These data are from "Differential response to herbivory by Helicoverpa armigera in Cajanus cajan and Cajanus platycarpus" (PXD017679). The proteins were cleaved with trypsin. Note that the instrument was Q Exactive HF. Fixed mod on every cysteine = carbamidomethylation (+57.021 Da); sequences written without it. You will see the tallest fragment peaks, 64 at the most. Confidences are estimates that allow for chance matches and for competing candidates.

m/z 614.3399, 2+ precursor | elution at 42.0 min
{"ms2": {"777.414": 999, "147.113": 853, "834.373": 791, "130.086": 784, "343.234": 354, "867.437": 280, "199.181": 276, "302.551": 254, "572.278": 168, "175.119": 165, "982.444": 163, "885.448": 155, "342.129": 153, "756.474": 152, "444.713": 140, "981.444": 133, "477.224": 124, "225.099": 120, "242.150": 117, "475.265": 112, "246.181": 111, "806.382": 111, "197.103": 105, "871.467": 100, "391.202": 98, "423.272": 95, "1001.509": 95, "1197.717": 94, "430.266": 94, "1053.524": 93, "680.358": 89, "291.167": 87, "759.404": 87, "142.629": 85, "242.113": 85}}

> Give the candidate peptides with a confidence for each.
#1 LLSHPSYSPVK	almost certain, 99%

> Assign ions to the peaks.
147.113 (y1); 246.181 (y2); 343.234 (y3); 430.266 (y4); 680.358 (y6); 777.414 (y7); 1001.509 (y9); 885.448 (b8); 130.086 (y1-NH3); 759.404 (y7-H2O); 867.437 (b8-H2O); 199.181 (a2); 197.103 (internal SH-CO); 225.099 (internal SH)

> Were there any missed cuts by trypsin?
Zero missed sites.

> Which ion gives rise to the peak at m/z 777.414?
m/z: 777.414 | Ion: y7 | Description: the last 7 residues (PSYSPVK), charge 1+